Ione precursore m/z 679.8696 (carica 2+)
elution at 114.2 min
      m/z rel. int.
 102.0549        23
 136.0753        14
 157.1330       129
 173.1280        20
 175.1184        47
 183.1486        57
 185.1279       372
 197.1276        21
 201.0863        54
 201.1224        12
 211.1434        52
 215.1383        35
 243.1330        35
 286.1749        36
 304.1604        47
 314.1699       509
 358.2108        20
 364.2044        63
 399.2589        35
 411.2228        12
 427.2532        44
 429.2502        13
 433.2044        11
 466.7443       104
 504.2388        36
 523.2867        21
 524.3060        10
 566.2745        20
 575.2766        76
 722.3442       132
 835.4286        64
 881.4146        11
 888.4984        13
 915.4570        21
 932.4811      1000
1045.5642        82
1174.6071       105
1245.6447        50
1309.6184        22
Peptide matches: {"IAELPLFAAEER": "almost certain"}
Modifications: none | Chemical formula: C62H99N15O19 | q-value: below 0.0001 | From protein: PvdL (pvdL, Q9I157) | Location: 2159-2170 | Order taken from the database: none
Peak annotations:
imm(E)	102.0549
a2	157.1330
y1	175.1184
internal LP-CO	183.1486
b2	185.1279
internal AE	201.0863
internal LP	211.1434
internal EL-CO	215.1383
internal EL	243.1330
a3	286.1749
y2	304.1604
b3	314.1699
internal PLF	358.2108
a4	399.2589
internal AELP	411.2228
b4	427.2532
internal PLFA	429.2502
y3	433.2044
y8++	466.7443
y4	504.2388
y9++	523.2867
b5	524.3060
y5	575.2766
y6	722.3442
y7	835.4286
y8-NH3	915.4570
y8	932.4811
y9	1045.5642
y10	1174.6071
y11	1245.6447

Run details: The sample material stems from Pseudomonas aeruginosa PAO1. Sample conditions: strain: PAO1; material: cell lysate; medium: iron-starvation medium. Digestion of the proteins employed trypsin. MS used: Q Exactive.